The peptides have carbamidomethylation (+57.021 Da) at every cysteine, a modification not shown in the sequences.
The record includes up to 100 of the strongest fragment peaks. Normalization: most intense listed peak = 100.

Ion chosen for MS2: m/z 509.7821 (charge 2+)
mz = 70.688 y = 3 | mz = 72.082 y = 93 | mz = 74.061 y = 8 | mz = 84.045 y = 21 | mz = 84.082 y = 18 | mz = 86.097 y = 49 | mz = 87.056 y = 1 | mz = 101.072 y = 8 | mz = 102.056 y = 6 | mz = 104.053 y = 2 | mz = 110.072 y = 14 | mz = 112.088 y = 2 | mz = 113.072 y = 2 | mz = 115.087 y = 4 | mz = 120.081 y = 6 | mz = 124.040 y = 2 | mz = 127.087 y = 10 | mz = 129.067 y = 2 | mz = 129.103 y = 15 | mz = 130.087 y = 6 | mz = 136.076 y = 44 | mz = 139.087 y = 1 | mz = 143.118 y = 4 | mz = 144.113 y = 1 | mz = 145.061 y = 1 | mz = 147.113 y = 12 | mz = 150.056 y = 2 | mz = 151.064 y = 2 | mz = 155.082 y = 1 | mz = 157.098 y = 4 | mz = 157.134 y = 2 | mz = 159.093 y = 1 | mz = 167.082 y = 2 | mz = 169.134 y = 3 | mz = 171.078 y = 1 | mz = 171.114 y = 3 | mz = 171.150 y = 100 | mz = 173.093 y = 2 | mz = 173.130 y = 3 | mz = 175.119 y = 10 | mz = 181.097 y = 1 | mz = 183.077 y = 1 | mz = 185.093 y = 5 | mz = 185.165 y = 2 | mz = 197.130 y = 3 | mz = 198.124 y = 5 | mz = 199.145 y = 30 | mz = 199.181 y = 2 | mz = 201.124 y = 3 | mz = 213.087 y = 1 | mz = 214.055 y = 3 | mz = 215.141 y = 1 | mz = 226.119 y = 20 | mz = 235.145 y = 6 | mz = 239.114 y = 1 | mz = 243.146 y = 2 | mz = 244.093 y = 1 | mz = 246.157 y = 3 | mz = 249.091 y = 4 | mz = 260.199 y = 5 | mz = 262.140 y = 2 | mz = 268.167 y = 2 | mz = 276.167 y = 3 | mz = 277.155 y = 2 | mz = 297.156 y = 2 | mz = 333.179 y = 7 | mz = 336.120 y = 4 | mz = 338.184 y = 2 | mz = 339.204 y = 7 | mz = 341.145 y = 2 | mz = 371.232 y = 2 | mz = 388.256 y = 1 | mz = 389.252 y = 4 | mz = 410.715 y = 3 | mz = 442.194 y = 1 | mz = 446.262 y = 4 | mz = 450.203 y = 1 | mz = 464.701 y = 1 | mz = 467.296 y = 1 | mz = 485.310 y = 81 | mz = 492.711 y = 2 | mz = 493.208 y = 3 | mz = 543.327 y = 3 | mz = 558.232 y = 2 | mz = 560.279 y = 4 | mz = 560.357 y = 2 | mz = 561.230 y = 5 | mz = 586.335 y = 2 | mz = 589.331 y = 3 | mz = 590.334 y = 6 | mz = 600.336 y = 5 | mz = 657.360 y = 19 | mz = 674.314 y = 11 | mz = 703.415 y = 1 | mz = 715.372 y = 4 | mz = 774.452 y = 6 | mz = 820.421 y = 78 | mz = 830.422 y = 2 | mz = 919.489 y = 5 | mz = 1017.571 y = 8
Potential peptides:
1. VVYGDPQLK (0.99)
PTMs: none; Calculated monoisotopic mass: 1017.5495 Da; Precursor error: +0.1 ppm; Share of listed intensity explained: 73%; Cleavages seen: 8 of 8; Neutral mass: 1017.550 Da; Residues the ladder does not order: none
Fragment annotation: 147.113 -> y1, 260.199 -> y2, 388.256 -> y3, 485.310 -> y4, 600.336 -> y5, 657.360 -> y6, 820.421 -> y7, 410.715 -> y7²⁺, 919.489 -> y8, 199.145 -> b2, 129.103 -> y1-H2O, 130.087 -> y1-NH3, 371.232 -> y3-NH3, 467.296 -> y4-H2O, 171.150 -> a2, 185.093 -> internal-DP-CO, 198.124 -> internal-PQ-CO, 213.087 -> internal-DP, 226.119 -> internal-PQ, 336.120 -> internal-YGD, 339.204 -> internal-PQL, 341.145 -> internal-DPQ, 72.082 -> Imm-V, 84.045 -> Imm-Q-NH3, 84.082 -> Imm-K-NH3, 86.097 -> Imm-L/I, 101.072 -> Imm-Q, 136.076 -> Imm-Y

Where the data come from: The analysed material came from Enterobacter cloacae. Sample details: strain: ATCC 23355; material: cell lysate; extract: streptavidin enrichment of click-labelled proteins. The protease used was trypsin. The measurements were made on Q Exactive Plus. The software merged each recognised isotope cluster into one peak at charge 1.